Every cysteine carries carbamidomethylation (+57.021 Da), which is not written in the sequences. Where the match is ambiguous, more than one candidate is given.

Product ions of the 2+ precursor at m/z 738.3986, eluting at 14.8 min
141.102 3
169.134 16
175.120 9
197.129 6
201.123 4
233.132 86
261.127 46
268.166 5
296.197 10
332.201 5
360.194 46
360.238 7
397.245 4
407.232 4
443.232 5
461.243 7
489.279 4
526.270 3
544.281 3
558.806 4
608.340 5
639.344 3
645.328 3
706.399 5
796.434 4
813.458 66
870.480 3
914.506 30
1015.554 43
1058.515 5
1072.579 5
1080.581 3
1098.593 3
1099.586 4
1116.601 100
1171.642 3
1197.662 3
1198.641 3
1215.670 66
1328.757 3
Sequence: M(ox)IVTTTPNIEGKR, near certain
Modified residues: oxidation on M1
Elemental formula: C62H110N18O21S
Monoisotopic mass: 1474.7814 Da
Mass error: +0.9 ppm
Backbone bonds with an ion: 9 of 12
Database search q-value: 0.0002
Protein's organism: Vibrio cholerae
Neutral mass: 1474.783 Da
Order not fixed by the main ion series: P7-I9, G11-K12
Ion assignments: 1116.601 (y_10) | 233.132 (a_2) | 813.458 (y_7) | 1215.670 (y_11) | 261.127 (b_2) | 360.194 (b_3) | 1015.554 (y_9) | 914.506 (y_8) | 296.197 (b_3-CH4SO) | 175.120 (y_1) | 360.238 (y_3) | 461.243 (b_4) | 197.129 (b_2-CH4SO) | 608.340 (y_11^2) | 706.399 (prec-CH4SO^2) | 332.201 (a_3) | 443.232 (b_4-H2O) | 489.279 (y_4) | 201.123 (int. VT) | 558.806 (y_10^2) | 397.245 (b_4-CH4SO) | 407.232 (y_7^2) | 796.434 (y_7-NH3) | 1198.641 (y_11-NH3) | 1197.662 (y_11-H2O) | 1098.593 (y_10-H2O) | 645.328 (b_6-H2O) | 544.281 (b_5-H2O) | 639.344 (int. PNIEGK) | 1328.757 (y_12)

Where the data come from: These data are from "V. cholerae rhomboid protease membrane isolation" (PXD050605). organism=Vibrio cholerae O1 biovar El Tor str. N16961. Conditions of this sample: strain: N16961; material: membrane fraction; fraction: gel band 10. Digestion enzyme: trypsin. Note that the instrument was Orbitrap Fusion Lumos.